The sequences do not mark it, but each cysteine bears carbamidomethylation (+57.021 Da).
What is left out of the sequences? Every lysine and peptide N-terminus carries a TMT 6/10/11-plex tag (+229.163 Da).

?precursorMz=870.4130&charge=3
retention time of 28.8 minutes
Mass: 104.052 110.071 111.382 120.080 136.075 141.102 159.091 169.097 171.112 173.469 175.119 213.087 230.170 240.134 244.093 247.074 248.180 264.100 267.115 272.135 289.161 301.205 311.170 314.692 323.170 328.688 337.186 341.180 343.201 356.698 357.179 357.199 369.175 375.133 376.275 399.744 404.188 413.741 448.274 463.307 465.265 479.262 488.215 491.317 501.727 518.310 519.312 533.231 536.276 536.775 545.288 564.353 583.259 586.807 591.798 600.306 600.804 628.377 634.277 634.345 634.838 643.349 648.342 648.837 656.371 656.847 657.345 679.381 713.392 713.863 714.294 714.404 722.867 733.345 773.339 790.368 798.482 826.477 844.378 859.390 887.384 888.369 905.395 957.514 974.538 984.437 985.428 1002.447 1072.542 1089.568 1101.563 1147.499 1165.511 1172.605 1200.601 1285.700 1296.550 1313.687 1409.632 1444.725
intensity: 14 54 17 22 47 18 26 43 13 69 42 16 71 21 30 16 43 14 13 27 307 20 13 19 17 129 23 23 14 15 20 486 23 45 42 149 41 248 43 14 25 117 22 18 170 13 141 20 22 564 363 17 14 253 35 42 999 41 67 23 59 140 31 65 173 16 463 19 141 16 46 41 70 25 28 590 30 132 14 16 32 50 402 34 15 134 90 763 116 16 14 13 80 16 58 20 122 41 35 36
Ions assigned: 104.052 imm M, 110.071 imm H, 120.080 imm F, 136.075 imm Y, 171.112 GI internal, 175.119 y1, 213.087 PN[+0.9840] internal, 230.170 tag ion, 244.093 DQ internal, 247.074 MD internal, 272.135 y2-NH3, 289.161 y2, 301.205 b1, 328.688 b4²⁺, 357.179 DQL internal, 357.199 b5²⁺, 369.175 PN[+0.9840]GV internal, 375.133 MDQ internal, 404.188 y3, 413.741 b6²⁺, 448.274 b2, 479.262 b7²⁺, 488.215 IMDQ internal, 491.317 a3, 501.727 y9²⁺, 519.312 b3, 533.231 y4, 536.775 b8²⁺, 583.259 y10²⁺, 591.798 b9-H2O²⁺, 600.804 b9²⁺, 628.377 a4, 634.277 y5, 648.342 b10-H2O²⁺, 648.837 b10-NH3²⁺, 656.371 b4, 657.345 b10²⁺, 713.392 b5, 713.863 b11-H2O²⁺, 722.867 b11²⁺, 733.345 y6, 773.339 y7-NH3, 790.368 y7, 798.482 a6, 826.477 b6, 887.384 y8-H2O, 888.369 y8-NH3, 905.395 y8, 957.514 b7, 984.437 y9-H2O, 985.428 y9-NH3, 1002.447 y9, 1072.542 b8, 1147.499 y10-H2O, 1165.511 y10, 1172.605 a9, 1200.601 b9, 1296.550 y11, 1313.687 b10, 1409.632 y12, 1444.725 b11
Match: AFAHGIMDQLMYPN[+0.9840]GVTEDNR
Confidence: confident, 99%
Lower-ranked matches: n/a
Modifications: deamidation on N14; Formula: C110[13C]4H174N29[15N]O36S2; Theoretical neutral mass: 2608.2253 Da; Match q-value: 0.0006; Precursor neutral mass: 2608.217 Da; Order not shown by the fragments: none

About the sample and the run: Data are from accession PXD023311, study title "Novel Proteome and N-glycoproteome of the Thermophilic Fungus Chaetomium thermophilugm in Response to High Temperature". Organism: Thermochaetoides thermophila. Recorded for this sample: strain: CGMCC 3.17990; material: mycelium; medium: CCM medium; time: 3 days growth; temperature: 30, 50 and 55 °C mixed in one TMT set; fraction: 16. Peptides were generated by digestion with trypsin. Measured on Q Exactive Plus (HCD).